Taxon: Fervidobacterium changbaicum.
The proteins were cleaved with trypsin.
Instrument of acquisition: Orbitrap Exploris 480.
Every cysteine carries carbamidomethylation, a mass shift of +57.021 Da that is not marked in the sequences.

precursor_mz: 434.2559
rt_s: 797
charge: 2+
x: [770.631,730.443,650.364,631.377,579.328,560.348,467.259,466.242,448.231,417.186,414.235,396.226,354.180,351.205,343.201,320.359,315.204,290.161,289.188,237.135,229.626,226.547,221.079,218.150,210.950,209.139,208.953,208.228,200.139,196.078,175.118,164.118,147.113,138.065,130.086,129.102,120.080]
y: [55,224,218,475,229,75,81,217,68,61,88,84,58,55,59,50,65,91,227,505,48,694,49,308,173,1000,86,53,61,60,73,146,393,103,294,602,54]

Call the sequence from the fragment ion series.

From precursor m/z 434.2559 and charge 2+, the neutral mass comes to 866.497 Da.

y ions: C-terminus first, starting mass water plus a proton (19.018):
y1 147.113: +128.095 = K
y2 218.150: +71.037 = A
y3 289.188: +71.038 = A
y? 560.348: +271.160 = an unassigned stretch
y? 631.377: +71.029 = A
y? 730.443: +99.066 = V
Remainder from the last y ion to MH+: 137.06 = H

b series, read from the N-terminus, starting from a proton (1.007):
b2 237.135: +236.128 = a gap, perhaps H + V
b? 466.242: +229.107 = a gap, perhaps Q + T
b? 579.328: +113.086 = L/I
b? 650.364: +71.036 = A
From the final b ion to the whole peptide (MH+ minus water): 199.13 = a gap, perhaps A + K

Across the two ladders, b 466.242 to the complement of y 560.348: 158.08 = a gap, perhaps A + S, or G + T

Putting the steps together: HVA[158.08 Da]LAAK. This is not a full sequence. Any L could be I.

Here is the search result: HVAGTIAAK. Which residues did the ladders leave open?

Gap 158.08 -> GT (158.069)
Total: 866.497 Da calculated, 866.497 Da from the precursor.

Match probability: 99%
Annotated peaks: y1-H2O = 129.10, y1-NH3 = 130.09, y1 = 147.11, y2-H2O = 200.14, a2 = 209.14, y2 = 218.15, b2 = 237.14, y3 = 289.19, internal AGTI = 343.20, b5-H2O = 448.23, b5 = 466.24, y6 = 560.35, b6 = 579.33, y7 = 631.38, b7 = 650.36, y8 = 730.44